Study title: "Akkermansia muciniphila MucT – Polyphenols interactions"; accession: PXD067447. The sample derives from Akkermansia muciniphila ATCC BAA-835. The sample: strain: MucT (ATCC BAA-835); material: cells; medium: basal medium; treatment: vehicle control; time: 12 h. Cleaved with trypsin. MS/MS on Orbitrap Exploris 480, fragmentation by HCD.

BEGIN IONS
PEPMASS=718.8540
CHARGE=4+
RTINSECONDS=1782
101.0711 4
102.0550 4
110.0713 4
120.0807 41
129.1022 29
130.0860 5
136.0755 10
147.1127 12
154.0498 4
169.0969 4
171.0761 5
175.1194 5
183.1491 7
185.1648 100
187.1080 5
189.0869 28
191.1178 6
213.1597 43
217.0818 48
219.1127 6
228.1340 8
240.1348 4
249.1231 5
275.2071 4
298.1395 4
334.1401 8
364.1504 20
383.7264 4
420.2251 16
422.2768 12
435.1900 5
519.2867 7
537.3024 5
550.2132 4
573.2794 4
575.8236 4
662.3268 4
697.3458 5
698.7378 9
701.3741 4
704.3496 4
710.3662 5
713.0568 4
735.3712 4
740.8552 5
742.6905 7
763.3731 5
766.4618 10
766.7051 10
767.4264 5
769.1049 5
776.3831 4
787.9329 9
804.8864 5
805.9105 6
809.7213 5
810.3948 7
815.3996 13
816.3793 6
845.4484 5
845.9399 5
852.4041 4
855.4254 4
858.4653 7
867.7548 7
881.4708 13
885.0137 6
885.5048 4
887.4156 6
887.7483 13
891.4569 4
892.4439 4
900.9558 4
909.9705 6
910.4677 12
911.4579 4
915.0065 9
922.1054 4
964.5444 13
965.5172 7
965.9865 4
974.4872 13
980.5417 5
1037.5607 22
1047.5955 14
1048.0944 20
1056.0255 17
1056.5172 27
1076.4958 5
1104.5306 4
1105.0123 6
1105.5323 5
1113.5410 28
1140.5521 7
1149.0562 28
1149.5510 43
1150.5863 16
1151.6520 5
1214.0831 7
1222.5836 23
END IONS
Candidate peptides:
1. IVSEFADYEEDHSSLLGVDTKDFKK (99%)
Monoisotopic mass: 2871.3814 Da | Source protein: DUF3313 domain-containing protein (Amuc_2147, B2UPS7) | Position in protein: 191-215 | Precursor neutral mass: 2871.387 Da | Order not shown by the fragments: I1-V2, S3-E4, H12-L15, T20-K21
Annotation: 102.0550: E immonium, 110.0713: H immonium, 120.0807: F immonium, 129.1022: y1-H2O, 130.0860: y1-NH3, 136.0755: Y immonium, 147.1127: y1, 169.0969: VS-H2O internal, 185.1648: a2, 187.1080: VS internal, 189.0869: SE-CO internal, 191.1178: FA-CO internal, 213.1597: b2, 217.0818: SE internal, 219.1127: FA internal, 275.2071: y2, 334.1401: FAD internal, 364.1504: SEF internal, 383.7264: y6++, 422.2768: y3, 435.1900: SEFA internal, 519.2867: y9++, 537.3024: y4, 575.8236: y10++, 704.3496: y18+++, 742.6905: y19+++, 787.9329: y14++, 815.3996: y21+++, 845.4484: y15++, 881.4708: y7, 887.4156: y23+++, 887.7483: y23+++ 13C, 900.9558: y16-H2O++, 909.9705: y16++, 910.4677: y16++ 13C, 965.9865: y17-NH3++, 974.4872: y17++, 980.5417: y8, 1037.5607: y9, 1056.0255: y18++, 1104.5306: y19-H2O++, 1105.0123: y19-NH3++, 1113.5410: y19++, 1140.5521: y20-NH3++, 1149.0562: y20++, 1149.5510: y20++ 13C, 1214.0831: y21-NH3++, 1222.5836: y21++